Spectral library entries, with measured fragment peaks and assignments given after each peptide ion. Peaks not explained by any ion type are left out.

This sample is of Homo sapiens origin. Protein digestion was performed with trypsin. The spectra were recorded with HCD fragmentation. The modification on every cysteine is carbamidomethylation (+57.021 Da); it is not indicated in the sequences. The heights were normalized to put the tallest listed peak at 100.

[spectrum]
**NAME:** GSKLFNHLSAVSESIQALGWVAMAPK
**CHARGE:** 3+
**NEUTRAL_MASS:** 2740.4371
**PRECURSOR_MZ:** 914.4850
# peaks
(110.0715,7) = Imm-H
(120.0809,10) = Imm-F
(129.1023,22) = y1-18
(147.1128,9) = y1
(159.0912,11) = Imm-W
(173.1282,9) = internal LS-28
(199.0712,5) = internal SE-18
(200.1025,8) = internal QA
(201.1230,11) = internal LS
(217.0816,11) = internal SE
(226.1547,11) = y2-18
(242.1498,8) = internal IQ
(244.1653,56) = y2
(286.1027,17) = internal SES-18
(304.1129,16) = internal SES
(313.1866,9) = internal IQA
(315.2020,33) = y3
(329.1823,6) = internal SIQ
(343.1741,5) = internal GWV
(357.1909,5) = internal LGW
(386.2416,5) = b4
(414.2120,7) = internal GWVA
(446.2422,19) = y4
(512.2641,5) = internal LFNH
(517.2808,29) = y5
(528.2866,10) = b10^2
(577.8170,19) = b11^2
(586.3254,5) = y11^2
(612.3333,5) = b12-18^2
(616.3489,15) = y6
(621.3358,9) = b12^2
(676.8504,7) = b13-18^2
(685.8577,12) = b13^2
(720.3660,35) = b14-18^2
(729.3728,38) = b14^2
(776.9080,12) = b15-18^2
(777.4072,16) = b15-17^2
(784.4111,10) = b7
(785.9128,11) = b15^2
(802.4250,26) = y7
(841.4326,8) = b16-17^2
(849.9399,16) = b16^2
(859.4478,100) = y8
(876.4582,7) = b17-18^2
(876.9525,10) = b17-17^2
(885.4634,28) = b17^2
(897.4927,13) = b8
(942.0067,10) = b18^2
(970.5236,7) = b19^2
(972.5320,54) = y9
(984.5320,6) = b9
(1043.5697,56) = y10
(1055.5610,14) = b10
(1154.6224,40) = b11
(1171.6295,47) = y11
(1241.6542,7) = b12
(1284.7101,9) = y12
(1370.6985,6) = b13
(1439.7260,7) = b14-18
(1457.7473,6) = b14
(1570.8247,5) = b15
Match probability: 99%

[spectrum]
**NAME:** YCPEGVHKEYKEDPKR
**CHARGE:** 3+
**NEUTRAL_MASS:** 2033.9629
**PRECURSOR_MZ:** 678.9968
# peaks
(110.0715,3) = Imm-H
(133.0433,2) = Imm-C(cam)
(136.0759,51) = Imm-Y
(175.1191,12) = y1
(199.1084,2) = internal PE-28
(227.1030,2) = internal PE
(266.1622,3) = internal HK
(284.1244,3) = internal PEG
(296.1065,12) = a2
(324.1015,29) = b2
(383.1937,3) = internal PEGV
(383.2410,2) = y3-17
(400.2671,42) = y3
(468.2518,2) = y7^2
(515.2975,3) = y4
(520.2516,4) = internal PEGVH
(571.2968,18) = y14^3
(588.3019,2) = y9-17^2
(624.6408,6) = y15^3
(644.3344,4) = y5
(648.3481,5) = internal PEGVHK
(665.3500,5) = y10^2
(665.8531,5) = y10^2+i
(743.3943,9) = y12^2
(772.4336,2) = y6
(798.9135,2) = y13-18^2
(807.9159,3) = y13^2
(808.4230,4) = y13^2+i
(847.4406,4) = y14-18^2
(847.9378,6) = y14-18^2+i
(856.4423,83) = y14^2
(856.9433,100) = y14^2+i
(935.4944,3) = y7
(1064.5352,6) = y8
(1192.6353,5) = y9
(1329.6863,3) = y10
(1330.6855,3) = y10+i
Match probability: 99%

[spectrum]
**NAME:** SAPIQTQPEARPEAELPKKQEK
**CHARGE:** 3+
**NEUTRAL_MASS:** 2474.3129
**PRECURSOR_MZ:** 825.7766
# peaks
(101.0711,16) = Imm-Q
(129.1019,18) = y1-18
(131.0814,22) = a2
(159.0758,10) = b2
(183.1488,77) = internal PI-28
(211.1438,36) = internal PI
(212.1018,2) = internal QT-18
(226.1533,3) = internal PK
(230.1133,7) = internal QT
(242.1476,3) = internal IQ
(256.1286,25) = b3
(339.2013,47) = internal PIQ
(341.2170,3) = a4
(351.2018,3) = b4-18
(358.1712,3) = internal QTQ
(369.2100,3) = b4
(386.2001,4) = y3-18
(387.1858,7) = y3-17
(404.2132,3) = y3
(440.2485,7) = internal PIQT
(532.3040,7) = y4
(568.3068,15) = internal PIQTQ
(730.3720,3) = b14-17^2
(757.4613,14) = y6
(762.4323,17) = y13^2
(773.0876,61) = y20^3
(805.4190,3) = b8-18
(866.4597,11) = y15-18^2
(870.5341,4) = y7
(875.4753,100) = y15^2
(930.9908,17) = y16-17^2
(939.5032,19) = y16^2
(981.0072,10) = y17-18^2
(981.5180,14) = y17-17^2
(990.0288,65) = y17^2
(1045.0419,10) = y18-18^2
(1045.5477,30) = y18-17^2
(1054.0613,49) = y18^2
(1110.6073,16) = y19^2
(1150.5944,3) = y20-17^2
(1159.1370,18) = y20^2
(1296.6960,3) = y11
Match probability: 99%

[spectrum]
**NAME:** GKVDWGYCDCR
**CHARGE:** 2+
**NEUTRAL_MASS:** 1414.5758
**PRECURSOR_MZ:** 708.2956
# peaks
(112.0869,7) = Imm-R-17
(136.0750,39) = Imm-Y
(158.0915,8) = y1-17
(159.0908,30) = Imm-W
(169.0968,7) = b2-17
(175.1186,31) = y1
(186.1232,100) = b2
(257.1956,6) = a3
(267.1812,38) = b3-18
(285.1919,43) = b3
(335.1487,91) = y2
(400.2182,32) = b4
(558.3009,7) = a5
(586.2991,5) = b5
(610.2053,7) = y4
(643.3225,5) = b6
(773.2637,19) = y5
(830.2878,79) = y6
(1016.3689,78) = y7
(1081.4316,7) = b9
(1131.3965,79) = y8
(1230.4636,41) = y9
Match probability: 99%